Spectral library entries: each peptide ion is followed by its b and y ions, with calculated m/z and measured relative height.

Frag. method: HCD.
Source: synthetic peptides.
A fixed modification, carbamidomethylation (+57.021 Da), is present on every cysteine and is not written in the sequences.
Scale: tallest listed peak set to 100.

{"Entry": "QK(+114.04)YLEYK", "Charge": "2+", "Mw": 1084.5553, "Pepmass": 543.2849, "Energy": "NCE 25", "x": [147.113, 310.176, 371.204, 439.219, 552.303, 715.366, 776.394, 957.504], "y": [41, 100, 6, 27, 15, 49, 18, 15], "annotation": ["y1", "y2", "b2", "y3", "y4", "y5", "b5", "y6"]}

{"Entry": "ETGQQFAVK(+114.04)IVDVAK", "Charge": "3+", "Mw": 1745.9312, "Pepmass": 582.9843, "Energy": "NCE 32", "x": [147.113, 218.150, 231.098, 317.218, 432.245, 443.771, 493.306, 528.824, 531.314, 544.236, 602.358, 644.398, 666.388, 691.305, 730.417, 758.928, 762.342, 809.452, 861.410, 886.536, 985.604, 1056.641, 1203.710, 1331.768], "y": [23, 28, 7, 27, 43, 65, 43, 16, 75, 6, 11, 100, 2, 3, 3, 7, 4, 2, 2, 52, 22, 22, 11, 3], "annotation": ["y1", "y2", "b2", "y3", "y4", "y7^2+", "y8^2+", "y9^2+", "y5", "b5", "y10^2+", "y6", "y11^2+", "b6", "y12^2+", "y13^2+", "b7", "y14^2+", "b8", "y7", "y8", "y9", "y10", "y11"]}

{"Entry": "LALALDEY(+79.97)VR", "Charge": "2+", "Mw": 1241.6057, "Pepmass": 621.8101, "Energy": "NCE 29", "x": [175.119, 185.128, 274.187, 298.213, 369.250, 437.689, 473.208, 482.334, 517.217, 529.750, 565.268, 646.260, 761.287, 874.371, 945.408, 1058.492, 1129.529], "y": [4, 63, 3, 43, 29, 12, 4, 3, 9, 15, 2, 26, 93, 97, 100, 38, 12], "annotation": ["y1", "b2", "y2", "b3", "b4", "y6^2+", "y7^2+", "b5", "y3", "y8^2+", "y9^2+", "y4", "y5", "y6", "y7", "y8", "y9"]}

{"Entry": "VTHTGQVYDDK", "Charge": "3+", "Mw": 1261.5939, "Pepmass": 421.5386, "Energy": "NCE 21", "x": [147.113, 201.123, 248.629, 262.140, 270.619, 312.659, 320.153, 338.182, 362.193, 377.167, 439.230, 443.725, 496.251, 501.238, 531.746, 540.230, 582.270, 624.310, 639.298, 723.378, 824.378, 925.426], "y": [6, 1, 1, 38, 17, 20, 9, 4, 7, 26, 2, 1, 5, 3, 6, 100, 39, 66, 35, 19, 2, 3], "annotation": ["y1", "b2", "b5^2+", "y2", "y4^2+", "b6^2+", "y5^2+", "b3", "b7^2+", "y3", "b4", "b8^2+", "b5", "b9^2+", "y9^2+", "y4", "y10^2+", "b6", "y5", "b7", "y7", "y8"]}

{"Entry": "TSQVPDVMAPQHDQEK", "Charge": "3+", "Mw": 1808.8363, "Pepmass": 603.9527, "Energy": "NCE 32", "x": [147.113, 189.087, 276.155, 317.146, 404.214, 416.214, 441.209, 476.728, 519.241, 542.248, 591.782, 649.296, 656.300, 697.822, 727.362, 747.356, 784.358, 881.411, 952.448, 1083.489, 1182.557, 1297.584, 1394.637], "y": [7, 12, 1, 28, 5, 10, 19, 8, 8, 7, 17, 6, 17, 100, 2, 16, 3, 98, 39, 31, 8, 10, 8], "annotation": ["y1", "b2", "y2", "b3", "y3", "b4", "y7^2+", "y8^2+", "y4", "y9^2+", "y10^2+", "y11^2+", "y5", "y12^2+", "b7", "y13^2+", "y6", "y7", "y8", "y9", "y10", "y11", "y12"]}

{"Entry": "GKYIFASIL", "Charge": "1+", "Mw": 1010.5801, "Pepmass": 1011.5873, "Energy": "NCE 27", "x": [186.124, 349.187, 462.271, 550.324, 609.340, 663.408, 680.377, 767.409, 826.471, 880.493], "y": [5, 7, 24, 8, 28, 3, 56, 53, 2, 100], "annotation": ["b2", "b3", "b4", "y5", "b5", "y6", "b6", "b7", "y7", "b8"]}

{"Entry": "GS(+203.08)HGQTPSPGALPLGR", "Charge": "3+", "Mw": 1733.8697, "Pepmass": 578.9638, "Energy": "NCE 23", "x": [221.642, 390.740, 442.277, 482.782, 555.361, 626.398, 683.420, 771.327, 780.473, 867.505, 955.412, 964.557], "y": [7, 100, 43, 8, 9, 5, 12, 3, 35, 4, 13, 7], "annotation": ["y4^2+", "y8^2+", "y4", "y10^2+", "y5", "y6", "y7", "b6", "y8", "y9", "b8", "y10"]}

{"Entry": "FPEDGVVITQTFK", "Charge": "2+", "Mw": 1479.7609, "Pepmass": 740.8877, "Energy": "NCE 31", "x": [147.113, 245.128, 294.181, 374.171, 395.229, 489.198, 523.287, 546.219, 624.335, 645.288, 667.354, 737.419, 744.356, 836.488, 857.440, 935.556, 958.488, 992.578, 1086.547, 1107.604, 1187.594, 1236.647, 1333.700], "y": [21, 40, 26, 18, 30, 21, 18, 6, 70, 16, 99, 64, 14, 100, 9, 15, 2, 43, 2, 64, 1, 57, 8], "annotation": ["y1", "b2", "y2", "b3", "y3", "b4", "y4", "b5", "y5", "b6", "y12^2+", "y6", "b7", "y7", "b8", "y8", "b9", "y9", "b10", "y10", "b11", "y11", "y12"]}

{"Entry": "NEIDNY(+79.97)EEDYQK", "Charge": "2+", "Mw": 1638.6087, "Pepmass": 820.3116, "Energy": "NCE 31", "x": [147.113, 244.093, 275.171, 357.177, 438.235, 472.204, 553.262, 682.304, 698.769, 811.347, 1054.376, 1168.419, 1283.446, 1396.530], "y": [17, 100, 10, 30, 32, 3, 22, 18, 5, 36, 22, 33, 77, 23], "annotation": ["y1", "b2", "y2", "b3", "y3", "b4", "y4", "y5", "y10^2+", "y6", "y7", "y8", "y9", "y10"]}